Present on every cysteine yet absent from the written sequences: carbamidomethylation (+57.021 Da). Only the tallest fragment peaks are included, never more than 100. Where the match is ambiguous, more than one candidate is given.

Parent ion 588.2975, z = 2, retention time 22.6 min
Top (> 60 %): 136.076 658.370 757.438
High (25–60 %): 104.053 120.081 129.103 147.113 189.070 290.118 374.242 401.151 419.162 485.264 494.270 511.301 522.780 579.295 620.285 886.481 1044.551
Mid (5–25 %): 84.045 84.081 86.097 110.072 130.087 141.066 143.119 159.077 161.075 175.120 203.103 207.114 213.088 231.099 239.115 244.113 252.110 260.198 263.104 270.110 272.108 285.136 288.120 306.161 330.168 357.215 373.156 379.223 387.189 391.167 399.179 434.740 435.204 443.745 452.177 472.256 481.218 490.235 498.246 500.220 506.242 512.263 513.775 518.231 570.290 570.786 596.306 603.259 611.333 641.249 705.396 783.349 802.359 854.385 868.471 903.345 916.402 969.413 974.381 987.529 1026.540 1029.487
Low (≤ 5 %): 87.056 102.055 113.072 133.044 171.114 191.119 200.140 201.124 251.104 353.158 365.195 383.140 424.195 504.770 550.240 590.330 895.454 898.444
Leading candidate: MGTEVFHNLK
Probability: 99%
Chemical formula: C52H82N14O15S | Matched intensity: 76% | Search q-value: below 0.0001 | Measured neutral mass: 1174.580 Da
Explained peaks: 84.045: imm. E-H2O | 84.081: imm. K-NH3 | 86.097: imm. L/I | 87.056: imm. N | 102.055: imm. E | 104.053: imm. M | 110.072: imm. H | 120.081: imm. F | 129.103: y1-H2O | 130.087: y1-NH3 | 141.066: internal GT-H2O | 147.113: y1 | 159.077: internal GT | 161.075: a2 | 189.070: b2 | 203.103: internal TE-CO | 213.088: internal TE-H2O | 231.099: internal TE | 252.110: internal HN | 260.198: y2 | 270.110: internal GTE-H2O | 272.108: b3-H2O | 285.136: internal FH | 288.120: internal GTE | 290.118: b3 | 330.168: internal TEV | 357.215: y3-NH3 | 365.195: internal HNL | 374.242: y3 | 379.223: y6^2+ | 387.189: internal GTEV | 391.167: a4 | 399.179: internal FHN | 401.151: b4-H2O | 419.162: b4 | 434.740: y7-H2O^2+ | 443.745: y7^2+ | 485.264: y8-H2O^2+ | 490.235: a5 | 494.270: y8^2+ | 498.246: internal VFHN | 500.220: b5-H2O | 506.242: b9-H2O^2+ | 511.301: y4 | 512.263: internal FHNL | 513.775: y9-H2O^2+ | 518.231: b5 | 522.780: y9^2+ | 579.295: prec-H2O^2+ | 658.370: y5 | 757.438: y6 | 802.359: b7 | 868.471: y7-H2O | 886.481: y7 | 916.402: b8 | 987.529: y8 | 1026.540: y9-H2O | 1029.487: b9 | 1044.551: y9

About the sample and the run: Sample details: organism: mouse cecal microbiota; treatment: 100% U-13C glucose labelling; medium: deoxygenated M9 medium with 0.3 g/L sodium thioglycolate; setting: anaerobic incubation. Digestion protease: trypsin. Fragmentation: HCD; instrument: Orbitrap Fusion Lumos.